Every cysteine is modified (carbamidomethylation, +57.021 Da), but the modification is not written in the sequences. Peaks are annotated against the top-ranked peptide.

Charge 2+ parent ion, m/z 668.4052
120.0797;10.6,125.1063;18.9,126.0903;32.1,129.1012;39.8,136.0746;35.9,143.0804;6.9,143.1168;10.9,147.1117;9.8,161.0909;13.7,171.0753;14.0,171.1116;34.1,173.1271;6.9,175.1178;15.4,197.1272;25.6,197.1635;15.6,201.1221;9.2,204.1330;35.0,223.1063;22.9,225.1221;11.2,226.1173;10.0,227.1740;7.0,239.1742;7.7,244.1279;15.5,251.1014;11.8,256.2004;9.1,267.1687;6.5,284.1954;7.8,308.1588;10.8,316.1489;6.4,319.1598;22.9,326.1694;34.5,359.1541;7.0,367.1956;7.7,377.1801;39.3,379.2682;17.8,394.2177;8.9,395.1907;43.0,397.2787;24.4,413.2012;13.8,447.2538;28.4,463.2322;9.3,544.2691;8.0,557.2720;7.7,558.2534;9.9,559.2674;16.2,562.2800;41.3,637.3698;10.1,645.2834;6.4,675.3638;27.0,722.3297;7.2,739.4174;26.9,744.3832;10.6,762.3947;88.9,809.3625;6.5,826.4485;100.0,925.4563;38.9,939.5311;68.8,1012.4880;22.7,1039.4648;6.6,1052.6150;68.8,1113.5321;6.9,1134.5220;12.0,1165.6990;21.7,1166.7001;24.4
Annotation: y8 at 826.4485 | y10 at 1052.6150 | y9 at 939.5311 | b1 at 171.1116 | y7 at 739.4174 | y11 isotope at 1166.7001 | b3 at 397.2787 | y11 at 1165.6990 | b3-H2O at 379.2682 | y1 at 175.1178 | a1 at 143.1168 | a2 at 256.2004 | y3-NH3 at 394.2177 | b2 at 284.1954 | b2-NH3 at 267.1687
Candidates:
#1 [Acetyl]-KLLISAGTVHVR, 85%
Mods: acetylation on the N-terminus; Molecular formula: C60H106N18O16; Calculated monoisotopic mass: 1334.8034 Da; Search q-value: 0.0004; Residues the ladder does not order: A6-V11

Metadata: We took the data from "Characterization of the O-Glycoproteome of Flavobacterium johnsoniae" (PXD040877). The analysed material came from Flavobacterium johnsoniae UW101. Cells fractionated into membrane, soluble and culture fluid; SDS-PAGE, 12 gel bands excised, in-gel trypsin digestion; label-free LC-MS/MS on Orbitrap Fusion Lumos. Proteins were digested with trypsin. Tandem mass spectra were obtained on Orbitrap Fusion Lumos.